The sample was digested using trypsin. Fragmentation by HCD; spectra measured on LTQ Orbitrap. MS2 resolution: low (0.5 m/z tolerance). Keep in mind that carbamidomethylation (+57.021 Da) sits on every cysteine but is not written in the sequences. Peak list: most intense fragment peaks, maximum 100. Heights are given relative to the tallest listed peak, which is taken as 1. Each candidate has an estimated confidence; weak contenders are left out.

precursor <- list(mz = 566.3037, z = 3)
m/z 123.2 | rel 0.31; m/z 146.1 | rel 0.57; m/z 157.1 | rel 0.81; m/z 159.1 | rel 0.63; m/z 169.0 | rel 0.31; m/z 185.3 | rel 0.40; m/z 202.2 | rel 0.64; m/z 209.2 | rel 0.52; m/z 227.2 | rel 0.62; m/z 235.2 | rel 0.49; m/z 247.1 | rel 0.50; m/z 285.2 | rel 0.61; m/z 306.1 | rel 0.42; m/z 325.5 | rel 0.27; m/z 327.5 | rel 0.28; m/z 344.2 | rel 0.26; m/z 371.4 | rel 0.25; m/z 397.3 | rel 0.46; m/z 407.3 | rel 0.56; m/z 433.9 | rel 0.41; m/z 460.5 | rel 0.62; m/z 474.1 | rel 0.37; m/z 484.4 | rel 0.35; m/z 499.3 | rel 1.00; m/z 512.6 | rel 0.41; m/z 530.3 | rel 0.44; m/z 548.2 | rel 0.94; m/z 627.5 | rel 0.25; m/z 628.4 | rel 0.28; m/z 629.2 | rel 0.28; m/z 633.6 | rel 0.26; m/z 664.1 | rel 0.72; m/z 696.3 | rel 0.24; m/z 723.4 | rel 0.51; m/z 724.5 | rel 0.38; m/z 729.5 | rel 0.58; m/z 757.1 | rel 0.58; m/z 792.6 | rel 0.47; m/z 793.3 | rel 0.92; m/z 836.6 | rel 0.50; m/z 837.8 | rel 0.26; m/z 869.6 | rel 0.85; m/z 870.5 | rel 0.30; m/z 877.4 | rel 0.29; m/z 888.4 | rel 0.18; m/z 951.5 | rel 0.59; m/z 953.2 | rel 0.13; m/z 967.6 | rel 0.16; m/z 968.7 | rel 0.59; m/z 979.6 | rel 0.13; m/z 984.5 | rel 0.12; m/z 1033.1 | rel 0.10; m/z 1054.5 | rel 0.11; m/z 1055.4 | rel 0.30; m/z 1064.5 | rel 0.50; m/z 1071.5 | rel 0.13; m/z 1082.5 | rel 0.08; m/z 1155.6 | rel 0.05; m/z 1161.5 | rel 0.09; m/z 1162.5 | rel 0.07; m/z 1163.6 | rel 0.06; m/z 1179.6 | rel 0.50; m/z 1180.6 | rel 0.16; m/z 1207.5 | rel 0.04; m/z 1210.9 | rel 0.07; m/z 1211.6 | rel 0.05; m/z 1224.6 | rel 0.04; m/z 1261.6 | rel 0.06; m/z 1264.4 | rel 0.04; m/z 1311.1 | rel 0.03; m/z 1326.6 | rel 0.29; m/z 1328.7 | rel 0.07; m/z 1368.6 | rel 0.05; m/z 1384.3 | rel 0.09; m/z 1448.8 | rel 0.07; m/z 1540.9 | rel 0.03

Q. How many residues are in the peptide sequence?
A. It contains 14 residues.

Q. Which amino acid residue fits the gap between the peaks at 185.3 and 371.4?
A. A gap of 186.1 fits tryptophan (W), residue mass 186.1.

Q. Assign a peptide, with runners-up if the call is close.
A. LAWFDLDLSTKPYK
Estimated probability: 0.99

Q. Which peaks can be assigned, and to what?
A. 157.1 -> a(2), 159.1 -> immonium W, 185.3 -> b(2), 371.4 -> b(3), 407.3 -> y(3), 664.1 -> y(11)++, 723.4 -> y(6), 757.1 -> y(12)++, 792.6 -> y(13)++, 836.6 -> y(7), 951.5 -> y(8), 1064.5 -> y(9), 1179.6 -> y(10), 1180.6 -> y(10) isotope, 1326.6 -> y(11)

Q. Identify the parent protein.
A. Ribosome biogenesis protein bop1 (bop1, A0JMQ0), residues 675 to 688.

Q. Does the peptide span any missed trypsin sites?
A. It has none.